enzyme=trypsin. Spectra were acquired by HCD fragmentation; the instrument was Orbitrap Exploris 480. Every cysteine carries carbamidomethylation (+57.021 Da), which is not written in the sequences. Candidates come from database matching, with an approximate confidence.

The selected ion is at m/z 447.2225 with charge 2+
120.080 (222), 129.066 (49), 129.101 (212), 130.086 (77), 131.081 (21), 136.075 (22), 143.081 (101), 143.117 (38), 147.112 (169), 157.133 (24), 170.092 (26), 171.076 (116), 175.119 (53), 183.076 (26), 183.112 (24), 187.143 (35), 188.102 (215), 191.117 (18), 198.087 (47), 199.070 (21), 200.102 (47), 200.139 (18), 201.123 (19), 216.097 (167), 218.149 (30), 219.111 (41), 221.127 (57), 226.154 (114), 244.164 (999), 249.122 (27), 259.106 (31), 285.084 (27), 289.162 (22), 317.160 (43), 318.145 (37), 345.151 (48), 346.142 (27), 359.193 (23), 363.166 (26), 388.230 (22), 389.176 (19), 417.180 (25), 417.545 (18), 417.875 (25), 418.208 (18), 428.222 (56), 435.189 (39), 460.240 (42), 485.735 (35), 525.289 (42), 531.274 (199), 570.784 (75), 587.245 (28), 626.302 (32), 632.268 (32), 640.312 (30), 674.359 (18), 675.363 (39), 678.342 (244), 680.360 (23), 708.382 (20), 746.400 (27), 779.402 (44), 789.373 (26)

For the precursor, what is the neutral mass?
892.430 Da, which is the difference m/z − 1.00728 multiplied by 2.

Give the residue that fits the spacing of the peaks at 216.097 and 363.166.
The gap comes to 147.069. The residue that fits is phenylalanine (F), residue mass 147.068.

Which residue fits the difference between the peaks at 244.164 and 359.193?
The two peaks differ by 115.029; this matches aspartate (D), residue mass 115.027.

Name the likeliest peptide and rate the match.
NTFATDPK [confident]

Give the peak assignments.
ion	m/z
immonium F	120.080
y1-H2O	129.101
y1-NH3	130.086
y1	147.112
a2	188.102
FA-CO internal	191.117
b2-H2O	198.087
b2-NH3	199.070
b2	216.097
FA internal	219.111
TF-CO internal	221.127
y2-H2O	226.154
y2	244.164
TF internal	249.122
b3-H2O	345.151
b3-NH3	346.142
y3	359.193
b3	363.166
b4-NH3	417.180
FATD internal	435.189
y4	460.240
y5	531.274
b6-H2O	632.268
y6	678.342

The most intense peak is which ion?
m/z 244.164 represents y2, namely the last 2 residues (PK), charge 1+.

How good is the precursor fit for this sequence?
The error is +1.6 ppm, given a calculated m/z of 447.2218.

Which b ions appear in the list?
b2 and b3.